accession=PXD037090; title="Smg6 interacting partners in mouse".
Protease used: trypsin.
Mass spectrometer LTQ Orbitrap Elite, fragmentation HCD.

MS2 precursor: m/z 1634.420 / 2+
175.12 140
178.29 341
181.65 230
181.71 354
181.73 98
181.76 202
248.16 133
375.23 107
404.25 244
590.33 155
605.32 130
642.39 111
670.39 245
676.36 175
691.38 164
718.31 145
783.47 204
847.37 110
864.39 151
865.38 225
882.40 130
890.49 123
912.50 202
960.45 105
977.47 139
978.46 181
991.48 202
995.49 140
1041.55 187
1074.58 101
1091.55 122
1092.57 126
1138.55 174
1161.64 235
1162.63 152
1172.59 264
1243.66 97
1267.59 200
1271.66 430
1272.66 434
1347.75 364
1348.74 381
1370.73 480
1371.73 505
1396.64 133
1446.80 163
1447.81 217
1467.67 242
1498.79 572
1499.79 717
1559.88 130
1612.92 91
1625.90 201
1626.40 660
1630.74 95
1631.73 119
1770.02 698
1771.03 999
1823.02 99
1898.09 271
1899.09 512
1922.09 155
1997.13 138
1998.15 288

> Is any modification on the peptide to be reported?
No, nothing to report.

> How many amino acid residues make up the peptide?
A total of 31 residues.

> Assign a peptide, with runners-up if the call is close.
{"KGGISNILEEMVVQPLLVSVSALTLATETVR": 0.99}

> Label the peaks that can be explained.
y1 175.12
y3 375.23
y5 605.32
a7 642.39
b7 670.39
y6 676.36
b8 783.47
y8 890.49
b9 912.50
b10 1041.55
y11 1161.64
b11 1172.59
b12 1271.66
b12 isotope 1272.66
y13 1347.75
y13 isotope 1348.74
b13 1370.73
b13 isotope 1371.73
y14 1446.80
y27-H2O++ 1447.81
b14 1498.79
b14 isotope 1499.79
y15 1559.88
precursor-NH3++ 1625.90
precursor-NH3++ isotope 1626.40
y17 1770.02
y17 isotope 1771.03
y18 1898.09
y18 isotope 1899.09
y19 1997.13
y19 isotope 1998.15
Looks chimeric with: SGTIFDNFLITNDEAYAEEFGNETWGVTK/2 at m/z 1634.76, with y2 248.16, y4 404.25, y5 590.33, y6 691.38, b8 882.40, y9 991.48, b9 995.49, y10 1138.55, y11 1267.59, y12 1396.64, y13 1467.67, y14 1630.74